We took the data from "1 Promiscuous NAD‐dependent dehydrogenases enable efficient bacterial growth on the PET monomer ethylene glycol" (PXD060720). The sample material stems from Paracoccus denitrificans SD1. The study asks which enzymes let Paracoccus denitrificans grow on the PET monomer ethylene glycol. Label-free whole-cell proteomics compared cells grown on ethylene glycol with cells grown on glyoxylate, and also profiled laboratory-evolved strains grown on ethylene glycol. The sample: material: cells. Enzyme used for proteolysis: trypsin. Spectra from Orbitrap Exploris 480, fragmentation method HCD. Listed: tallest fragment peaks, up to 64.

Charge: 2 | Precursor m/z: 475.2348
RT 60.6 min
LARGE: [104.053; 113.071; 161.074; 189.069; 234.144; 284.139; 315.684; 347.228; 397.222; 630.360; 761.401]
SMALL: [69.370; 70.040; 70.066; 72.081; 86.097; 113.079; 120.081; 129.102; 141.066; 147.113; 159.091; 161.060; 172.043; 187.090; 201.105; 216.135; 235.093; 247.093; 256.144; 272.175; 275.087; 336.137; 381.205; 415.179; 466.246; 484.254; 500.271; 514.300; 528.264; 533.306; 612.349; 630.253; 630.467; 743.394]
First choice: GMMPWISK [confident, 99%]
Chemical formula: C43H68N10O10S2
Bonds covered: 6 of 7
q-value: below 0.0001
Source protein: Ketol-acid reductoisomerase (NADP(+)) (ilvC, A1B2W3)
Fragment ions:
immonium P 70.066
immonium L/I 86.097
immonium M 104.053
y1-H2O 129.102
y1 147.113
immonium W 159.091
a2 161.074
b2 189.069
y2-H2O 216.135
y2 234.144
int(PW-CO) 256.144
int(PW) 284.139
y5^2 315.684
y3 347.228
y6^2 381.205
int(PWI) 397.222
int(MPW) 415.179
int(PWIS) 484.254
int(MPWI) 528.264
y4 533.306
y5-H2O 612.349
y5 630.360
y6-H2O 743.394
y6 761.401